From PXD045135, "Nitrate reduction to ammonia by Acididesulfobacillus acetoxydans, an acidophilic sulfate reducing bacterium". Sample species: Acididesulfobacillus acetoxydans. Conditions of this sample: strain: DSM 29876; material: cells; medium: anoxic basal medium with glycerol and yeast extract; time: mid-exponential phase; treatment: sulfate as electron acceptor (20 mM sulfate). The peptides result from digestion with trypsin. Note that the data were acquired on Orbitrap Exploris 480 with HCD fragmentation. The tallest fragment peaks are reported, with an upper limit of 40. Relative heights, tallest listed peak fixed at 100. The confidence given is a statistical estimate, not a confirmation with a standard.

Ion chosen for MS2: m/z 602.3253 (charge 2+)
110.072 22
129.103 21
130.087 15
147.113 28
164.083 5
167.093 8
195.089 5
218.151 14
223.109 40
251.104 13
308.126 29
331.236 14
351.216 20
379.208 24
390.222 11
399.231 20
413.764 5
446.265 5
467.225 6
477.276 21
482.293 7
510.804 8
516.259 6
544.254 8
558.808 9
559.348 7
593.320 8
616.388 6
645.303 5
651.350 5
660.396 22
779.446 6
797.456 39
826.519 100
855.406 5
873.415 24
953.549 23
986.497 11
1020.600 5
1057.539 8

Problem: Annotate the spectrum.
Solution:
* 223.109 = a(2)
* 797.456 = y(7)
* 308.126 = b(3)
* 147.113 = y(1)
* 873.415 = b(8)
* 953.549 = y(9)
* 110.072 = imm H
* 660.396 = y(6)
* 477.276 = y(9)²⁺
* 129.103 = y(1)-H2O
* 399.231 = y(7)²⁺
* 130.087 = y(1)-NH3
* 331.236 = y(3)
* 218.151 = y(2)
* 251.104 = b(2)
* 390.222 = y(7)-H2O²⁺
* 986.497 = b(9)
* 558.808 = y(10)²⁺
* 544.254 = b(5)
* 1057.539 = b(10)
* 593.320 = p-H2O²⁺
* 559.348 = y(5)
* 779.446 = y(7)-H2O
* 467.225 = internal HTLD
* 516.259 = a(5)
* 645.303 = b(6)
* 446.265 = y(4)
* 855.406 = b(8)-H2O

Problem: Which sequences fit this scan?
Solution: SYGVHTLDLAK [99%]